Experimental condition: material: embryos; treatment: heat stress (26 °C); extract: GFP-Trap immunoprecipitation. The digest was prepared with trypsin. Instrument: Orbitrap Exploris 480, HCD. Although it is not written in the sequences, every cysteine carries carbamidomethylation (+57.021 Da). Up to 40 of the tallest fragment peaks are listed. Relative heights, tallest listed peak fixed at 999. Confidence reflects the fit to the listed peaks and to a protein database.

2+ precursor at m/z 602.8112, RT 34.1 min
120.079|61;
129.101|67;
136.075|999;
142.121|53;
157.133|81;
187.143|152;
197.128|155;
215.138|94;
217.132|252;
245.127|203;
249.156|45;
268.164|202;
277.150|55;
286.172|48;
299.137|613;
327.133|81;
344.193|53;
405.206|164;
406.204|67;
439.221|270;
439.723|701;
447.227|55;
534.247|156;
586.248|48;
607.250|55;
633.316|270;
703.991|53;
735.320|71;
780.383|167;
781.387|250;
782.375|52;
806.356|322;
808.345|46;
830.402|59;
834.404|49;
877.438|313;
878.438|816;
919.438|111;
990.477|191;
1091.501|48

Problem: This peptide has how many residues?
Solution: A total of 11 residues.

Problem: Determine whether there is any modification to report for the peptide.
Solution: No, none.

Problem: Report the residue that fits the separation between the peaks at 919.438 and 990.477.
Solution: Here the gap is 71.039, a match for alanine (A) with its residue mass of 71.037.

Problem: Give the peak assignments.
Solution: [(806.36, "y7"), (268.16, "b3-18"), (990.48, "y9"), (197.13, "b2-18"), (187.14, "a2"), (919.44, "y8"), (215.14, "b2"), (735.32, "y6"), (129.10, "y1-18"), (286.17, "b3")]

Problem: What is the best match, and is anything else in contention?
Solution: LTAIAQCWGGK
How sure: 0.99

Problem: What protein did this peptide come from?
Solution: HECT-type E3 ubiquitin transferase (eel-1, U4PBY0), residues 165 to 175.

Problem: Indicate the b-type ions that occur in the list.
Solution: b2 and b3.

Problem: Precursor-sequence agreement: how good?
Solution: We calculate m/z 602.8108, so the error is +0.7 ppm.